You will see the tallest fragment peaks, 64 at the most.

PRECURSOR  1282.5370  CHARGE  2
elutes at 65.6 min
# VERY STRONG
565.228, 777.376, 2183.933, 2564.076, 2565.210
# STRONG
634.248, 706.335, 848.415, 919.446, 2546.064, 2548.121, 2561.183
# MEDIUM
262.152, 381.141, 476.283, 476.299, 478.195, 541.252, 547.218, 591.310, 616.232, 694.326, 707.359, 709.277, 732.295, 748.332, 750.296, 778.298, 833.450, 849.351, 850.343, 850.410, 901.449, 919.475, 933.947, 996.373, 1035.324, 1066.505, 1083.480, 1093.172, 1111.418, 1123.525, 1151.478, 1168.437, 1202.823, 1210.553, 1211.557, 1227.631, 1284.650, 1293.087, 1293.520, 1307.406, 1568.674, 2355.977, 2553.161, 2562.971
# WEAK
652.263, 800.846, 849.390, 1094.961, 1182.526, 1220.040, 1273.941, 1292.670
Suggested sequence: (-17.03)-QPGDPSSGSAEDGADSGFAAADDTLSR
Estimated probability: 99%
Alternatives: nothing close
Modified residues: cyclisation to pyroglutamate on the N-terminus
Formula: C103H154N30O47
Theoretical neutral mass: 2563.0583 Da
Explained intensity: 59%
Protein match: Syntaphilin (SNPH, O15079)
Protein's organism: Homo sapiens
Neutral mass: 2563.059 Da
Interpreted peaks: 262.152 [y2], 381.141 [b4], 476.283 [y4], 478.195 [b5], 547.218 [b6-18], 565.228 [b6], 591.310 [y5], 634.248 [b7-18], 652.263 [b7], 706.335 [y6], 709.277 [b8], 777.376 [y7], 778.298 [b9-18], 848.415 [y8], 849.351 [y17^2+], 901.449 [y9-18], 919.446 [y9], 996.373 [b11], 1066.505 [y10], 1083.480 [y23-18^2+], 1111.418 [b12], 1123.525 [y11], 1168.437 [b13], 1210.553 [y12], 1211.557 [y12 13C], 1568.674 [y16], 2183.933 [y23], 2355.977 [y25], 2564.076 [p]

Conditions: Sampled organism(s): Homo sapiens. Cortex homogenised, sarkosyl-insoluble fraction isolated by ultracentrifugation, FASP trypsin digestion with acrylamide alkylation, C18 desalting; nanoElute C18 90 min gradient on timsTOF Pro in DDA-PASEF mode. Experimental condition: material: cerebral cortex; clinical group: Alzheimer disease; extract: sarkosyl-insoluble fraction. Digestion of the proteins employed trypsin. Which instrument? timsTOF Pro.